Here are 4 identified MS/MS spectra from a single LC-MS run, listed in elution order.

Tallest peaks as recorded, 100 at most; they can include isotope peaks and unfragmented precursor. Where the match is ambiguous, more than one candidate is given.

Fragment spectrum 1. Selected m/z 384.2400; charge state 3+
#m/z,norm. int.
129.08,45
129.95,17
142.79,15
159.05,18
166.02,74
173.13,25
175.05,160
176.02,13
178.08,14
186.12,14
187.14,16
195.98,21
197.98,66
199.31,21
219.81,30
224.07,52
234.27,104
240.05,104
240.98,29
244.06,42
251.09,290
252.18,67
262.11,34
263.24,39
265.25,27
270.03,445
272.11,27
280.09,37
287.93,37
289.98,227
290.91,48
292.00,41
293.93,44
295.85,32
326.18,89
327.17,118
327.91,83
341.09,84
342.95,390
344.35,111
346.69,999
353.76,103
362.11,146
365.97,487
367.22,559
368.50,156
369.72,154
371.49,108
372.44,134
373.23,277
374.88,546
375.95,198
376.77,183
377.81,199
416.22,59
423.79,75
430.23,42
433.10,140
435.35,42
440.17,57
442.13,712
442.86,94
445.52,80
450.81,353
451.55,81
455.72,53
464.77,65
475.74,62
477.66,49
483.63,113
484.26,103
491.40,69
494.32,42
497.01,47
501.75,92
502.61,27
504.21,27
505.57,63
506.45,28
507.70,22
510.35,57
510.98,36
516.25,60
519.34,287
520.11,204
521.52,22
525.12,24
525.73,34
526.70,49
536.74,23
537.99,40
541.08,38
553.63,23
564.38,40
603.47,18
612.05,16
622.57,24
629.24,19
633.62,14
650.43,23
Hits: {"IHQTGLKVVR": "85%"}
Peak assignments: 175.05 y1, 373.23 y3, 450.81 y8++, 519.34 y9++, 346.69 y9+++, 251.09 b2, 650.43 b6, 484.26 y4-NH3, 362.11 b3-NH3, 326.18 b6++ or b9+++

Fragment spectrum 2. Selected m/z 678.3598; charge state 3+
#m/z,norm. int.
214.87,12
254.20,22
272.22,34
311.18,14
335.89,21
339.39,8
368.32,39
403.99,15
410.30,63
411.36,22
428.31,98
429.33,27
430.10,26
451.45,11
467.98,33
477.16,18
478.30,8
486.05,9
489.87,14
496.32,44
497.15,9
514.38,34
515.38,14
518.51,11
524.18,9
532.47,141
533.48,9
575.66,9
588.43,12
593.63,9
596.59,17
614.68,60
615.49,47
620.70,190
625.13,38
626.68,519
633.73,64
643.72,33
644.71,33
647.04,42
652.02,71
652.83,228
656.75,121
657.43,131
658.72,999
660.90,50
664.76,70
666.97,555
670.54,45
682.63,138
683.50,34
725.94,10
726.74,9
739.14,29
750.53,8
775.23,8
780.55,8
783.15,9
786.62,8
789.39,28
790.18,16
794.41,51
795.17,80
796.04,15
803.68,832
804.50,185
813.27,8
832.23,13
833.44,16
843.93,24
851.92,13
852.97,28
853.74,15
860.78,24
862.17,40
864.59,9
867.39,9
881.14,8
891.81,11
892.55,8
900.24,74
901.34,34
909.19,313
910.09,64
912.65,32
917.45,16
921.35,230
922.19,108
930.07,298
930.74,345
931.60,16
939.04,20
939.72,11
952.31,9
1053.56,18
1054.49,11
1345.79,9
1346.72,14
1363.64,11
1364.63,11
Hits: {"GPRPIREAGEQGDIEPRR": "99%"}
Peak assignments: 428.31 y3, 335.89 y5++, 862.17 y15++, 467.98 b9++, 532.47 b10++, 625.13 b12++, 682.63 b13++, 739.14 b14++, 803.68 b15++, 930.07 b17++, 620.70 b17+++, 852.97 y15-H2O++, 789.39 b7-NH3, 794.41 b15-H2O++, 921.35 b17-H2O++ or b17-NH3++, 429.33 y3 iso1

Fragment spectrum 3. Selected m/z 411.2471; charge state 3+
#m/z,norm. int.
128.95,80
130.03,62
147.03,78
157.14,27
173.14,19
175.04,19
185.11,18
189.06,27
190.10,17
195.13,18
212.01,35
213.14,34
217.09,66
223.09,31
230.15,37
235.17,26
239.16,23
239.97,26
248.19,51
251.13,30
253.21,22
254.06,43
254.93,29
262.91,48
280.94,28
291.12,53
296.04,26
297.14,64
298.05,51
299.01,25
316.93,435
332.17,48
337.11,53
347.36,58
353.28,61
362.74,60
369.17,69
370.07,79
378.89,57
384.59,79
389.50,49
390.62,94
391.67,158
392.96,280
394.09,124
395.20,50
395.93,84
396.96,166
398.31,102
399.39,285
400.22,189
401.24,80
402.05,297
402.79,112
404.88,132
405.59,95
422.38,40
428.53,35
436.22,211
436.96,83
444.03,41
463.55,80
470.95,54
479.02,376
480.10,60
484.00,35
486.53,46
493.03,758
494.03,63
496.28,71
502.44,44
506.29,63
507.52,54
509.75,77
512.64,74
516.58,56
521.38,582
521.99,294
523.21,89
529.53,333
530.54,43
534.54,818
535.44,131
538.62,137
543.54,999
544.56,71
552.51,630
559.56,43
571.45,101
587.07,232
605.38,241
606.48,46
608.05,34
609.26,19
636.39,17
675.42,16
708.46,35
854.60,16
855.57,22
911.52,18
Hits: {"RPNRLSFITK": "99%"}
Peak assignments: 147.03 y1, 248.19 y2, 708.46 y6, 538.62 y9++, 436.22 b7++, 493.03 b8++, 543.54 b9++, 230.15 y2-H2O, 529.53 y9-H2O++, 534.54 b9-H2O++, 405.59 precursor-H2O+++

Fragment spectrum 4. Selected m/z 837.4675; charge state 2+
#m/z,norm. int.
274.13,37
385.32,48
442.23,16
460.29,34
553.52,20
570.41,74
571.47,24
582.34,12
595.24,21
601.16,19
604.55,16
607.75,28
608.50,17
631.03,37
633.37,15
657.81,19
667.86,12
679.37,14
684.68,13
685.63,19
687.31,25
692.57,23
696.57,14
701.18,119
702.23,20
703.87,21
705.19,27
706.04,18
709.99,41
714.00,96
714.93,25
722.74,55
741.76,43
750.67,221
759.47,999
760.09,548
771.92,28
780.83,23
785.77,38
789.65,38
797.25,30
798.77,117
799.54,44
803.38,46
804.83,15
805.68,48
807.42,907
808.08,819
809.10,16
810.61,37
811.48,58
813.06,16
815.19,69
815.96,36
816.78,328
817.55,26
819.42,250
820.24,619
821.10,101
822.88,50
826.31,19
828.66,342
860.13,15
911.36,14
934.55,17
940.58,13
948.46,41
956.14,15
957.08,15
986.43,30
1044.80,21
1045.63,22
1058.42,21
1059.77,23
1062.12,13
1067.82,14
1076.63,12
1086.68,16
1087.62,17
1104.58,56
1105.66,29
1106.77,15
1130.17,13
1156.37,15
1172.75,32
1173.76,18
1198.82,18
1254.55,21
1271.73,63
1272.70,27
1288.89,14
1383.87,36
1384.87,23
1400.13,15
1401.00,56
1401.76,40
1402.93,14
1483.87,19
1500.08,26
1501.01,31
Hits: {"VLSNRPIMFRGEVR": "90%"}
Peak assignments: 274.13 y2, 460.29 y4, 1104.58 y9, 631.03 y10++, 570.41 b5, 1058.42 b9, 1271.73 b11, 701.18 b12++, 750.67 b13++, 385.32 y3-H2O, 1383.87 b12-NH3, 828.66 precursor-H2O++, 571.47 b5 iso1, 1105.66 y9 iso1, 1272.70 b11 iso1, 1384.87 b12-NH3 iso1

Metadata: Species sampled: Homo sapiens. The study follows which proteins sit near the stress granule protein G3BP1 as stress granules dissolve after arsenite stress is removed. Human HEK293T cells expressing tagged G3BP1 were photo-crosslinked at six recovery time points (0 to 50 min, three replicates each). Crosslinked proteins were then pulled down and quantified label-free to group proteins by their timing. Recorded for this sample: strain: HEK293T; material: stress granule cores (cells); genotype: Halo-FLAG-G3BP1 expression; treatment: sodium arsenite stress then recovery, VL1 UV crosslinking; dose: 300 µM arsenite, 30 min; extract: anti-FLAG immunoprecipitation of G3BP1-proximal proteins. Proteolysis: trypsin. MS/MS on LTQ Orbitrap, fragmentation by CID. Low-resolution MS/MS; allow 0.5 m/z on fragment masses.